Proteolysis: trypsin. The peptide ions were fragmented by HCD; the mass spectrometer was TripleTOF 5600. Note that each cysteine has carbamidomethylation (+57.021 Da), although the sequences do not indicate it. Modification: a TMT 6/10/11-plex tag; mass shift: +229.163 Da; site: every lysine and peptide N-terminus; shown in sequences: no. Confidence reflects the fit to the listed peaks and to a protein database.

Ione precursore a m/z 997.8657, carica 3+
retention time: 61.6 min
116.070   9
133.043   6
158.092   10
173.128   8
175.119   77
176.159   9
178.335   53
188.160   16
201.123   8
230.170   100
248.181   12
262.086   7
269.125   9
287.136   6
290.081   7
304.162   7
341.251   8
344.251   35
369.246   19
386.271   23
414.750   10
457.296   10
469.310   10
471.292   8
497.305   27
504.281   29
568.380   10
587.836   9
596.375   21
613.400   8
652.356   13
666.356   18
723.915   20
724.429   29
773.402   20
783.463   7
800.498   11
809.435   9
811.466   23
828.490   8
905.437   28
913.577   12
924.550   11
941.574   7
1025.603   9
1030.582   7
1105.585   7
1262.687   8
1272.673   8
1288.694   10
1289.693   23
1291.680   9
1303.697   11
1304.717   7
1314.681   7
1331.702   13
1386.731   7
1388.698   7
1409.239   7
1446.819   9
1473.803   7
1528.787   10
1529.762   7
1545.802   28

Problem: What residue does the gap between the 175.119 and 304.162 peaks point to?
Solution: The step is 129.043; glutamate (E) has residue mass 129.043 and matches it.

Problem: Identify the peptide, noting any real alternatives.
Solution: RQVQSLTCEVDALKGTNESLER
Confidence: high

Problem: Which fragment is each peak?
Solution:
175.119 → y(1)
304.162 → y(2)
504.281 → y(4)
905.437 → y(8)
1262.687 → y(9)
1446.819 → y(11)
723.915 → y(11)²⁺
386.271 → b(1)
613.400 → b(3)
828.490 → b(5)
414.750 → b(5)²⁺
941.574 → b(6)
471.292 → b(6)²⁺
1331.702 → b(9)
666.356 → b(9)²⁺
1545.802 → b(11)
773.402 → b(11)²⁺
1409.239 → b(21)²⁺
158.092 → y(1)-NH3
287.136 → y(2)-NH3
497.305 → b(2)-NH3
596.375 → b(3)-NH3
724.429 → b(4)-NH3
811.466 → b(5)-NH3
924.550 → b(6)-NH3
1025.603 → b(7)-NH3
1314.681 → b(9)-NH3
1528.787 → b(11)-NH3
800.498 → a(5)
913.577 → a(6)
1303.697 → a(9)
173.128 → internal SL-CO
201.123 → internal SL
262.086 → internal TC
290.081 → internal CE
133.043 → imm(C(cam))
230.170 → cleaved tag

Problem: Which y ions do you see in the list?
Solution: y1, y2, y4, y8, y9 and y11.

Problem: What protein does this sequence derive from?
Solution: Vimentin (VIM, P08670), residues 321 to 342.